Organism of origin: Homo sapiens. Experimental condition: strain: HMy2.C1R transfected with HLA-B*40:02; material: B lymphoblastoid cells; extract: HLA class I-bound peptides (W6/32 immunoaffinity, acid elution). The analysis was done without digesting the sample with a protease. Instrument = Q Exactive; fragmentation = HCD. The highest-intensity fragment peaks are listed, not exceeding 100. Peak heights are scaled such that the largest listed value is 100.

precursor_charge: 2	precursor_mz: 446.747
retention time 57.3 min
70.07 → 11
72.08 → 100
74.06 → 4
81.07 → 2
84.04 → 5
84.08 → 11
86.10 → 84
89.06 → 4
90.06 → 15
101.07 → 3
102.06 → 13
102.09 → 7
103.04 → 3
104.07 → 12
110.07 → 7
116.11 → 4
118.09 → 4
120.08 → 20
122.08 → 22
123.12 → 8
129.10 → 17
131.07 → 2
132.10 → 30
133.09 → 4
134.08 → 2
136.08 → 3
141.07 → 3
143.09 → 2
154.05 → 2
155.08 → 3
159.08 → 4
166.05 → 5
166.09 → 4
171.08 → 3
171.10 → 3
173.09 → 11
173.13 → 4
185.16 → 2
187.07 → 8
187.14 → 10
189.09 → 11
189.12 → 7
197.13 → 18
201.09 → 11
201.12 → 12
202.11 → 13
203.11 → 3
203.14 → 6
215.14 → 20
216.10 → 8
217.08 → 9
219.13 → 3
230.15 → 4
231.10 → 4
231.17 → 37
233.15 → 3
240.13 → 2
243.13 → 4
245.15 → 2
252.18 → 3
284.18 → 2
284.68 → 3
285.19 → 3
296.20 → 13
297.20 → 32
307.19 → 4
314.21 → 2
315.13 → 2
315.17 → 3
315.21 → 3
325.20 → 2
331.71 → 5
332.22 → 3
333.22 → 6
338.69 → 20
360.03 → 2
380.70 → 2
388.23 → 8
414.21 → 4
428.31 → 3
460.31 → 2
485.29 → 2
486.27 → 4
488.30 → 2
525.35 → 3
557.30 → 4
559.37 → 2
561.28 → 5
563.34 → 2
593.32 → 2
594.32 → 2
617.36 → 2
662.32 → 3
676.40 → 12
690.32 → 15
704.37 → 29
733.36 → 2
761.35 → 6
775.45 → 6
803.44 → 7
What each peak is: 90.06 -> y1 +A, 189.12 -> y2 +V, 217.08 -> b2 +SE, 486.27 -> b4 +LR, 557.30 -> b5 +A, 704.37 -> b6 +F, 803.44 -> b7 +V, 189.09 -> a2, 775.45 -> a7, 488.30 -> int LRAF, 72.08 -> imm. V, 84.04 -> imm. E-H2O, 86.10 -> imm. L/I, 102.06 -> imm. E, 120.08 -> imm. F
Peptide call: SELRAFVA
Probability: 99%
Mods: none; Chemical formula: C40H65N11O12; Monoisotopic mass: 891.4814 Da; Bonds covered: 5 of 7; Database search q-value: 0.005; Protein: 5' exonuclease Apollo (DCLRE1B, Q9H816); Organism: Homo sapiens; Observed mass: 891.479 Da